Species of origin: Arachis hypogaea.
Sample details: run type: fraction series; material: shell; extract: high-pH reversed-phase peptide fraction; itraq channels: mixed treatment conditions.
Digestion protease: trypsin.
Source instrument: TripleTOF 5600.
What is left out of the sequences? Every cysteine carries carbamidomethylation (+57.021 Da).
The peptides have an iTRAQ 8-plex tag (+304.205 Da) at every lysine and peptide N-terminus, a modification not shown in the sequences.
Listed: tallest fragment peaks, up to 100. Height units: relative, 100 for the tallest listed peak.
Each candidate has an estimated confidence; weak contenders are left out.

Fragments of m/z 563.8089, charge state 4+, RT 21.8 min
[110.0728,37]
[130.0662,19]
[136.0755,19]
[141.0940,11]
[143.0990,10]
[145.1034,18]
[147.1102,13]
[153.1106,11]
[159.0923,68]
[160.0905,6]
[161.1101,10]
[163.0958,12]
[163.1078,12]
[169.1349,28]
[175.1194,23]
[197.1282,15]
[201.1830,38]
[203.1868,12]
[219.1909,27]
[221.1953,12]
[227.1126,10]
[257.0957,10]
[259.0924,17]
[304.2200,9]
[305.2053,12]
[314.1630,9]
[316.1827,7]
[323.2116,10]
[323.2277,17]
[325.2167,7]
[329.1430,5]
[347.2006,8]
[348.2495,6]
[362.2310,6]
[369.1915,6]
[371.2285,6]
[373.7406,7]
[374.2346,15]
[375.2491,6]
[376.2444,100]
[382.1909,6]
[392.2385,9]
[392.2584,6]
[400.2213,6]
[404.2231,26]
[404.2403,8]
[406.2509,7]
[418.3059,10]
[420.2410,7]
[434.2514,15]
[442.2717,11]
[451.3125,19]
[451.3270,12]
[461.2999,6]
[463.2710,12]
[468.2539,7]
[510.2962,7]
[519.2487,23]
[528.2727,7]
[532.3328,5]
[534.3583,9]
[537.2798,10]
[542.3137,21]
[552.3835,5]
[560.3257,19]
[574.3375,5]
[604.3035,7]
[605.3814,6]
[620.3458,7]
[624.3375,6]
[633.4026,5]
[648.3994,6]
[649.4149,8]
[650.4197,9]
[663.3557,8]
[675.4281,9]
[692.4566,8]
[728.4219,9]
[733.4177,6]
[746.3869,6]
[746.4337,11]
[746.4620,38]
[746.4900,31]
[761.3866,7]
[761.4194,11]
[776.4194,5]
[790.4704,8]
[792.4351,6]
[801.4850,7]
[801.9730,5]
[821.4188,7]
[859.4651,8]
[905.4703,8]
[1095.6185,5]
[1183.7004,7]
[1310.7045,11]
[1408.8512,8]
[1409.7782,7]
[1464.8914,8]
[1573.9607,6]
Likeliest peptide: APSWPVGVDGVHPPTK
Posterior probability: 0.90
Elemental formula: C90[13C]14H162N26[15N]2O27; Precursor mass error: -22.6 ppm; Explained intensity: 31%; Bonds covered: 9 of 15; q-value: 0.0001; Neutral mass: 2251.206 Da; Stretches of unproven order: P2-S3, W4-P5, G7-D9, G10-V11, P14-T15
Fragment annotation: 451.3125 = y1 +K, 649.4149 = y3 +PT, 325.2167 = y3^2, 746.4620 = y4 +P, 373.7406 = y4^2, 442.2717 = y5^2 +H, 347.2006 = y7^3 +GV, 1310.7045 = y10 +GVD, 1409.7782 = y11 +V, 376.2444 = b1 +A, 560.3257 = b3 +PS, 534.3583 = y2-H2O, 542.3137 = b3-H2O, 348.2495 = a1, 532.3328 = a3, 329.1430 = GVDG internal, 110.0728 = Imm-H, 159.0923 = Imm-W